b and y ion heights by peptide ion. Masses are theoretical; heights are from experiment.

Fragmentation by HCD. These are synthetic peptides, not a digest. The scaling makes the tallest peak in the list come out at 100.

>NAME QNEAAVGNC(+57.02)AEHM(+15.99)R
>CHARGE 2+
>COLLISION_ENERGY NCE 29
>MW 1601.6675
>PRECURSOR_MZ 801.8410
175.119 = 32 y1
243.109 = 18 b2
322.154 = 6 y2
372.151 = 25 b3
443.188 = 17 b4
459.213 = 17 y3
495.698 = 5 y8^2
514.226 = 17 b5
545.232 = 6 y9^2
580.750 = 12 y10^2
588.256 = 11 y4
616.269 = 4 y11^2
659.293 = 12 y5
680.790 = 4 y12^2
737.812 = 5 y13^2
819.324 = 13 y6
933.367 = 16 y7
990.388 = 100 y8
1089.456 = 47 y9
1160.494 = 34 y10
1231.531 = 37 y11
1360.573 = 6 y12
//

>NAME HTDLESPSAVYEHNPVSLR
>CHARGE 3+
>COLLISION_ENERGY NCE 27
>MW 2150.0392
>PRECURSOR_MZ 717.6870
175.119 = 15 y1
239.114 = 85 b2
354.141 = 15 b3
375.235 = 8 y3
411.733 = 38 y7^2
467.225 = 15 b4
476.254 = 8 y8^2
519.249 = 15 b10^2
557.786 = 46 y9^2
571.356 = 92 y5
596.267 = 23 b5
607.320 = 15 y10^2
665.302 = 15 b12^2
683.299 = 23 b6
685.399 = 69 y6
733.831 = 31 b13^2
734.881 = 46 y13^2
778.397 = 54 y14^2
790.852 = 46 b14^2
822.458 = 62 y7
842.918 = 31 y15^2
899.460 = 31 y16^2
938.421 = 31 b9
951.501 = 38 y8
956.974 = 100 y17^2
1007.497 = 77 y18^2
1037.490 = 31 b10
1114.564 = 46 y9
1213.632 = 8 y10
1329.596 = 23 b12
1468.754 = 8 y13
//

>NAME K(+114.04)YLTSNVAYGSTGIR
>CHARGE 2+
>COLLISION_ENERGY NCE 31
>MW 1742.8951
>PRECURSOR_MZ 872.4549
175.119 = 9 y1
345.224 = 4 y3
406.208 = 25 b2
446.272 = 5 y4
519.293 = 50 b3
533.304 = 4 y5
590.326 = 33 y6
620.340 = 11 b4
707.372 = 5 b5
753.389 = 29 y7
824.426 = 68 y8
920.484 = 7 b7
923.495 = 23 y9
991.521 = 8 b8
1037.537 = 27 y10
1124.569 = 65 y11
1225.617 = 100 y12
1338.701 = 89 y13
1501.765 = 22 y14
//

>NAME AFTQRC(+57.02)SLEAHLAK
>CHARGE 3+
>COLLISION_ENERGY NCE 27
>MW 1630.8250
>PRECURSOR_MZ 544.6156
147.113 = 4 y1
218.150 = 4 y2
219.113 = 14 b2
320.160 = 1 b3
331.234 = 3 y3
426.195 = 2 b7^2
468.293 = 3 y4
482.737 = 1 b8^2
547.258 = 1 b9^2
592.814 = 5 y10^2
651.306 = 3 b11^2
656.843 = 13 y11^2
668.373 = 12 y6
707.367 = 100 y12^2
743.367 = 3 b13^2
780.901 = 11 y13^2
851.383 = 3 b7
868.489 = 1 y8
//

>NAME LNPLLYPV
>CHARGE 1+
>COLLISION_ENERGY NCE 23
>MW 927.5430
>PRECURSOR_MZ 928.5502
215.139 = 4 y2
325.187 = 5 b3
378.202 = 15 y3
438.271 = 21 b4
551.355 = 44 b5
701.423 = 14 y6
714.419 = 100 b6
811.471 = 4 b7
//

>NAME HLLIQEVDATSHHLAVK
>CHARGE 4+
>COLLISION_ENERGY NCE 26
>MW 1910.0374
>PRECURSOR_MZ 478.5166
147.113 = 10 y1
246.181 = 5 y2
251.150 = 17 b2
303.192 = 10 b5^2
317.218 = 4 y3
352.714 = 2 y6^2
360.193 = 1 y10^3
364.234 = 39 b3
367.713 = 9 b6^2
393.216 = 6 y11^3
396.230 = 5 y7^2
430.302 = 3 y4
446.754 = 11 y8^2
477.318 = 53 b4
478.916 = 11 y13^3
482.272 = 28 y9^2
539.786 = 100 y10^2
567.361 = 6 y5
589.320 = 45 y11^2
605.377 = 23 b5
653.841 = 36 y12^2
704.420 = 5 y6
734.420 = 37 b6
791.452 = 7 y7
892.500 = 3 y8
963.537 = 1 y9
1078.564 = 3 y10
//

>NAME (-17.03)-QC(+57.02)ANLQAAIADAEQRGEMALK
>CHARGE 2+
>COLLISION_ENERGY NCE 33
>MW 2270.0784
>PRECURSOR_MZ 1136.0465
147.113 = 10 y1
260.197 = 10 y2
272.070 = 32 b2
331.234 = 8 y3
343.107 = 24 b3
457.150 = 62 b4
462.274 = 9 y4
566.793 = 2 y10^2
570.234 = 100 b5
591.317 = 1 y5
648.339 = 4 y6
659.825 = 1 y12^2
698.293 = 13 b6
716.367 = 2 y13^2
751.885 = 3 y14^2
769.330 = 47 b7
787.404 = 5 y15^2
804.440 = 4 y7
840.367 = 12 b8
851.433 = 4 y16^2
907.975 = 3 y17^2
932.498 = 9 y8
953.451 = 2 b9
964.997 = 2 y18^2
1000.515 = 1 y19^2
1061.541 = 5 y9
1132.578 = 28 y10
1247.605 = 14 y11
1318.642 = 34 y12
1431.726 = 18 y13
1502.763 = 21 y14
1573.800 = 20 y15
1623.754 = 1 b15
1701.859 = 7 y16
1809.818 = 2 b17
//

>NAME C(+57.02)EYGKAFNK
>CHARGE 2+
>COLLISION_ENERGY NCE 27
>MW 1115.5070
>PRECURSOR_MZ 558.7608
147.113 = 29 y1
261.156 = 24 y2
290.081 = 100 b2
408.224 = 13 y3
414.224 = 14 y7^2
453.144 = 22 b3
478.745 = 8 y8^2
479.261 = 27 y4
485.708 = 3 b8^2
510.165 = 5 b4
607.356 = 8 y5
638.260 = 5 b5
664.378 = 48 y6
709.297 = 8 b6
827.441 = 94 y7
856.366 = 13 b7
956.484 = 8 y8
970.409 = 13 b8
//

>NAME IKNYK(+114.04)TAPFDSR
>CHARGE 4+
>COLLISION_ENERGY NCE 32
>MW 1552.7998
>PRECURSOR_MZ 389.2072
175.119 = 14 y1
242.186 = 6 b2
262.151 = 100 y2
311.153 = 11 y5^2
344.194 = 2 b8^3
356.229 = 3 b3
377.178 = 71 y3
381.219 = 1 b5^2
431.743 = 1 b6^2
467.261 = 4 b7^2
519.293 = 4 b4
524.246 = 27 y4
621.299 = 23 y5
692.336 = 5 y6
761.430 = 4 b5
793.384 = 1 y7
862.478 = 1 b6
933.515 = 2 b7
//

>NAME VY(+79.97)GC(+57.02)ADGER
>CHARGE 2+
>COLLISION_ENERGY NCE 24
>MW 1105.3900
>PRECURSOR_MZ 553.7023
175.119 = 7 y1
343.105 = 56 b2
361.183 = 24 y3
400.127 = 10 b3
476.210 = 17 y4
547.247 = 17 y5
560.157 = 8 b4
631.195 = 3 b5
707.278 = 4 y6
746.221 = 12 b6
764.299 = 100 y7
1007.329 = 41 y8
//

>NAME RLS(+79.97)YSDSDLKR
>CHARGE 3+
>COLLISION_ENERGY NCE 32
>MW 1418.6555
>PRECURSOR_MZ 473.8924
175.119 = 49 y1
208.653 = 78 y3^2
266.166 = 17 y4^2
270.192 = 85 b2
303.214 = 57 y2
309.682 = 100 y5^2
367.196 = 12 y6^2
410.712 = 11 y7^2
416.298 = 83 y3
531.325 = 70 y4
600.254 = 3 b4
618.357 = 92 y5
733.384 = 65 y6
802.313 = 13 b6
820.416 = 18 y7
1004.372 = 6 b8
//